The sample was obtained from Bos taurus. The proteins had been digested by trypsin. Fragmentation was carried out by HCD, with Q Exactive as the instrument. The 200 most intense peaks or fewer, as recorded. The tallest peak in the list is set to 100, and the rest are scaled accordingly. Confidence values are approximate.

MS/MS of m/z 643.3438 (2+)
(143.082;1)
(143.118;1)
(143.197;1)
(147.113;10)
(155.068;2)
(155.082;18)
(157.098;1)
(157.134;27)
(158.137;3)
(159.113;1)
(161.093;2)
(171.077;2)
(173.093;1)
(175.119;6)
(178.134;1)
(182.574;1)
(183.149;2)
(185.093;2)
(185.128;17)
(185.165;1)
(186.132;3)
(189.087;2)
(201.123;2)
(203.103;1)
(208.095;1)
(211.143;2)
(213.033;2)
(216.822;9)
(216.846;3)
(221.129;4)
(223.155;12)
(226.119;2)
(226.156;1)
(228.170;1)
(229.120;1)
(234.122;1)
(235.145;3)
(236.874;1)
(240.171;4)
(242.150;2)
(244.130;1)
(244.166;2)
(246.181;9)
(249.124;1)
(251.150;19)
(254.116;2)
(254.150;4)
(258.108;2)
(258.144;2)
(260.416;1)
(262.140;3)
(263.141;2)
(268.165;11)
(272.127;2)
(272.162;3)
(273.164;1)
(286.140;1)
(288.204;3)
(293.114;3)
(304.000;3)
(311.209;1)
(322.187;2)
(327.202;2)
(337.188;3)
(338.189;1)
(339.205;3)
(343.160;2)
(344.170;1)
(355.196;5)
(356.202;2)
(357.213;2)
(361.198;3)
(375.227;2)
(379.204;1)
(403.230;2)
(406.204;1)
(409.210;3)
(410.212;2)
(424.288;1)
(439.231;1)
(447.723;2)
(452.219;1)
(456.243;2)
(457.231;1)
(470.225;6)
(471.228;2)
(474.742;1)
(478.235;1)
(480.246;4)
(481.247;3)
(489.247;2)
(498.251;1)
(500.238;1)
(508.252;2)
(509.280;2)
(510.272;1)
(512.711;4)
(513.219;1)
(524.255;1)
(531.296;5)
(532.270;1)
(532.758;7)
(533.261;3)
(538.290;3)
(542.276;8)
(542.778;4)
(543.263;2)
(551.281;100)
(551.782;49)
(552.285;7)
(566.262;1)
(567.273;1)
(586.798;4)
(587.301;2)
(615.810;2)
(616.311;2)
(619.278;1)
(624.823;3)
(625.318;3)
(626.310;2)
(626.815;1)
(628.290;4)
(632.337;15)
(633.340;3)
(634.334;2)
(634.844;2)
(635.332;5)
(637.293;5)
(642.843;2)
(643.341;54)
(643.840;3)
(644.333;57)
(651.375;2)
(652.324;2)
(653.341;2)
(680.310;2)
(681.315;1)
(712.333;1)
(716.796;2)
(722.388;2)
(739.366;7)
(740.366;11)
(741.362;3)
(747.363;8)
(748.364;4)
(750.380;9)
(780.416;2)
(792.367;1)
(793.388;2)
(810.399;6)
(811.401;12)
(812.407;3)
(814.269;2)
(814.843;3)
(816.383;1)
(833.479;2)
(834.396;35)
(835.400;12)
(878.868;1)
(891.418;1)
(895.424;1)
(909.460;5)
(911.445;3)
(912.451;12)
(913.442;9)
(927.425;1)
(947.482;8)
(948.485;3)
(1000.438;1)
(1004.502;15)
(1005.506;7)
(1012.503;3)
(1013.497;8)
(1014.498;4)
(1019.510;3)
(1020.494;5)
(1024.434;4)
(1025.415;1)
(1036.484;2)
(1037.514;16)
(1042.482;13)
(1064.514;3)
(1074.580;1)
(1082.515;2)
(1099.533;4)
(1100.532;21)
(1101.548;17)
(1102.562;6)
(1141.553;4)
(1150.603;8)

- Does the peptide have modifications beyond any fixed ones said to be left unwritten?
  No modification to report.

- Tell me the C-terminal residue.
  Arginine (R)

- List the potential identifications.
  LAPGISDTGAVER (confidence 99%)

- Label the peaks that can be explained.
  157.134 [a2] | 158.137 [a2 13C] | 175.119 [y1] | 185.128 [b2] | 186.132 [b2 13C] | 226.119 [APG internal] | 258.144 [GIS internal] | 268.165 [PGI internal] | 311.209 [a4] | 339.205 [b4] | 355.196 [PGIS internal] | 356.202 [PGIS internal 13C] | 403.230 [y3] | 470.225 [PGISD internal] | 471.228 [PGISD internal 13C] | 542.276 [y11-H2O++] | 542.778 [y11-H2O++ 13C] | 551.281 [y11++] | 551.782 [y11++ 13C] | 552.285 [y11++ 13C2] | 586.798 [y12++] | 587.301 [y12++ 13C] | 632.337 [y6] | 633.340 [y6 13C] | 634.334 [precursor-H2O++] | 643.341 [precursor++] | 643.840 [precursor++ 13C] | 747.363 [y7] | 748.364 [y7 13C] | 816.383 [y8-H2O] | 834.396 [y8] | 835.400 [y8 13C] | 947.482 [y9] | 948.485 [y9 13C] | 1004.502 [y10] | 1005.506 [y10 13C]
Further peaks fit a co-eluting peptide: HLQEEIYEVK, 2+, precursor 644.33. Ions: 147.113 [y1] | 246.181 [y2] | 251.150 [b2] | 375.227 [y3] | 508.252 [b4] | 538.290 [y4] | 637.293 [b5] | 651.375 [y5] | 750.380 [b6] | 780.416 [y6] | 909.460 [y7] | 913.442 [b7] | 1037.514 [y8] | 1042.482 [b8] | 1141.553 [b9] | 1150.603 [y9]